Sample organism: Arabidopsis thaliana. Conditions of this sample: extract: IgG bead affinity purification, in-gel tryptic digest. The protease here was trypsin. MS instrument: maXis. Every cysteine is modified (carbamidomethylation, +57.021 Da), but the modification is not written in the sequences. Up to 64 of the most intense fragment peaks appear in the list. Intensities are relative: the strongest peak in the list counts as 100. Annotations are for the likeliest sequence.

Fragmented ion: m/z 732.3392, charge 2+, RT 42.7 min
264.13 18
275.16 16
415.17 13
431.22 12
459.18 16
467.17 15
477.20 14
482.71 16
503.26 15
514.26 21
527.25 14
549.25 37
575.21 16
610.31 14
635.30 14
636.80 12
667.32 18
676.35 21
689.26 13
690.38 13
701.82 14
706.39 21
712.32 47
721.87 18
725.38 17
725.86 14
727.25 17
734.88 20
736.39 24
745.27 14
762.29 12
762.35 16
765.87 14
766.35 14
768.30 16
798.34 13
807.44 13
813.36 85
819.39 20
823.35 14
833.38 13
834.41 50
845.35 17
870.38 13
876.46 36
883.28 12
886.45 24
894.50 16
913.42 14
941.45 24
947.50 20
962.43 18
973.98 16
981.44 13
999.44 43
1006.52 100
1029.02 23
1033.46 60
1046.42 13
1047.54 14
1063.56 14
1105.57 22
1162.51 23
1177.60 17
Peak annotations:
762.35,y6
833.38,y7
962.43,y8
1033.46,y9
1162.51,y10
431.22,b4
Matches:
1. TSLEAEAYASYMK	strong, 90%
Measured neutral mass: 1462.664 Da
Likely also present: ANVAGTLTLADVCR, 2+, precursor 730.88. Ions: b6 514.26, y7 834.41, y8 947.50, y10 1105.57